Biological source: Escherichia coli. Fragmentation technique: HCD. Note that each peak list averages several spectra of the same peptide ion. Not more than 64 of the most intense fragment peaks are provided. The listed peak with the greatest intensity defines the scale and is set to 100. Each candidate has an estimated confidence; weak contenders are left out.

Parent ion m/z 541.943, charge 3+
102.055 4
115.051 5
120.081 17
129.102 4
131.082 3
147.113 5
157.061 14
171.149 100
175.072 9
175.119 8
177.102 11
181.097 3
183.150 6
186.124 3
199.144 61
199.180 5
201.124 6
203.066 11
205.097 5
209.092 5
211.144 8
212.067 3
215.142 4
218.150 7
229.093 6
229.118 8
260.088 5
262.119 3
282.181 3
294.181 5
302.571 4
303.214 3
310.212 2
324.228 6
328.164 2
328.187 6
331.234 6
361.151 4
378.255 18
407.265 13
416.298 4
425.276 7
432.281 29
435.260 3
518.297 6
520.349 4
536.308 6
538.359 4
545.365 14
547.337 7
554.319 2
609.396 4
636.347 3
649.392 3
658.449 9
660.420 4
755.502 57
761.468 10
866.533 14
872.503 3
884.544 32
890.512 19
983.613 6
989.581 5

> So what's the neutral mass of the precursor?
It comes to 1622.807 Da, via (m/z − 1.00728) × 3.

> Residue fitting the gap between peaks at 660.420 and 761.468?
Observed difference: 101.048. Matching residue: threonine (T). Residue mass: 101.048.

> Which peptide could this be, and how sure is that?
- SDGFNNVETLMLKR (prob. 0.99)

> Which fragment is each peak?
y1 (175.119) | y2 (303.214) | y3 (416.298) | y4 (547.337) | y5 (660.420) | y6 (761.468) | y7 (890.512) | y8 (989.581) | b2 (203.066) | b3 (260.088) | y7-H2O (872.503) | a2 (175.072) | imm(E) (102.055) | imm(F) (120.081)

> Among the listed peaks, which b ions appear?
b2 and b3.

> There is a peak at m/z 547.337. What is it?
You are looking at y4 at m/z 547.337, which corresponds to the last 4 residues (MLKR), charge 1+.

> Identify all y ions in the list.
y1, y2, y3, y4, y5, y6, y7 and y8.